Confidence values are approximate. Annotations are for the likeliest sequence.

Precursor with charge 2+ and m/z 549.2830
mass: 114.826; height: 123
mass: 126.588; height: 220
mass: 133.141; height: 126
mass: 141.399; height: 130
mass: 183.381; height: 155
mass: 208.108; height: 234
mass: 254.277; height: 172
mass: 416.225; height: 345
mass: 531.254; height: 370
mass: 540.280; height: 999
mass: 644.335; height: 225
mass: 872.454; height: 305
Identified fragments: 416.23 y4 | 531.25 y5 | 644.34 y6 | 872.45 y8 | 208.11 b2-H2O | 540.28 precursor-H2O++
Match: QPVEIDSPGR, 0.90
Modifications: none | Intensity explained: 73% | Backbone bonds with an ion: 4 of 9 | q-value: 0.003 | Source protein: 1-phosphatidylinositol-5-phosphate 4-kinase (MEDL_59302, A0A8S3UTM7) | Residues: 109-118 | Taxon: Mytilus edulis | Measured neutral mass: 1096.551 Da | Residues whose order the peaks leave open: Q1-P2, V3-E4, S7-R10

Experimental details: The sample was prepared from Mytilus edulis. The proteins had been digested by trypsin. The data come from Orbitrap Fusion.